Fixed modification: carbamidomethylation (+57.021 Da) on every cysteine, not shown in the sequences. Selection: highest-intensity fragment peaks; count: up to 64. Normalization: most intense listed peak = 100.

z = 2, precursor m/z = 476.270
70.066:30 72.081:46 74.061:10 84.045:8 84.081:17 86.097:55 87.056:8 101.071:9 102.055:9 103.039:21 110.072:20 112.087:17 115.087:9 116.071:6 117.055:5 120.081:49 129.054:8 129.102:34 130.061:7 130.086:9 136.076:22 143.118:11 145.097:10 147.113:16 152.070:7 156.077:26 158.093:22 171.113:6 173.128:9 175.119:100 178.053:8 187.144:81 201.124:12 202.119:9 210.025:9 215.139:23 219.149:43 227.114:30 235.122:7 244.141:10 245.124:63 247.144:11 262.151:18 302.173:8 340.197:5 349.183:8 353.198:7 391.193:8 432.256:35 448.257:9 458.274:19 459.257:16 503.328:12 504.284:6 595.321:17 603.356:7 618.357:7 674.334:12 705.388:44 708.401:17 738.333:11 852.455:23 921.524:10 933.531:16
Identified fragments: 175.12 y1, 262.15 y2, 349.18 y3, 448.26 y4, 595.32 y5, 708.40 y6, 244.14 b2, 603.36 b5, 158.09 y1-NH3, 245.12 y2-NH3, 227.11 b2-NH3, 340.20 b3-NH3, 72.08 imm V, 86.10 imm L/I, 112.09 imm R-NH3, 120.08 imm F
Candidates, best first: {"SRLFVSSR": "90%"}
Bonds covered: 6 of 7; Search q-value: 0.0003; Taxon: Saccharomyces cerevisiae; Observed mass: 950.525 Da

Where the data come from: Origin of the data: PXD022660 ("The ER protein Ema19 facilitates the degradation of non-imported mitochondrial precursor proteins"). Species listed for the study: Chlamydomonas reinhardtii and Saccharomyces cerevisiae. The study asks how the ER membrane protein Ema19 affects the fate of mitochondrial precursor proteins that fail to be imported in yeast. Sample details: material: cell lysate; medium: full medium with 2% glucose; extract: GFP-Trap co-immunoprecipitation, on-bead tryptic digest. Enzyme: trypsin. Note that the instrument was Q Exactive HF. Multiply charged fragments may be listed at their singly charged m/z, since the data were charge-deconvoluted.